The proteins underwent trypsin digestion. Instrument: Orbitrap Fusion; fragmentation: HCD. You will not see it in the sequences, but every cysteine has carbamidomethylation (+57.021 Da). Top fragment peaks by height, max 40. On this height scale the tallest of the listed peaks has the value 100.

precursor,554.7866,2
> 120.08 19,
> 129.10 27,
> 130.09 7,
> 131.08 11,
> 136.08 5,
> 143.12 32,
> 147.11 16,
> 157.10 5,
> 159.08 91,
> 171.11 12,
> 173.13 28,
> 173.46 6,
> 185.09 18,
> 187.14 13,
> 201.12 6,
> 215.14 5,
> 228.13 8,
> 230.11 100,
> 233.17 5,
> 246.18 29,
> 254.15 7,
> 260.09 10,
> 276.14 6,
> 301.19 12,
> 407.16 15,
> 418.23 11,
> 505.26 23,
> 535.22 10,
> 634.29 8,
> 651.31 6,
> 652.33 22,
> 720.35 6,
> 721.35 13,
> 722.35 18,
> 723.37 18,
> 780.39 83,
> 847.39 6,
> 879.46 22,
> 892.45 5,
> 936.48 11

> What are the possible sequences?
TGAVGAFSGDVK
Conf.: high, 99%
Next best: none

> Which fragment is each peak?
147.11 -> y1 | 246.18 -> y2 | 418.23 -> y4 | 505.26 -> y5 | 652.33 -> y6 | 723.37 -> y7 | 780.39 -> y8 | 879.46 -> y9 | 159.08 -> b2 | 230.11 -> b3 | 129.10 -> y1-H2O | 130.09 -> y1-NH3 | 131.08 -> a2 | 143.12 -> int AV-CO | 157.10 -> int VG | 171.11 -> int AV | 228.13 -> int GAV | 260.09 -> int SGD | 276.14 -> int GAF | 407.16 -> int FSGD | 120.08 -> imm. F

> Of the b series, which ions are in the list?
b2 and b3.

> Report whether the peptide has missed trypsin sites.
None present.

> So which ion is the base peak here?
You are looking at b3 at m/z 230.11, which corresponds to the first 3 residues (TGA), charge 1+.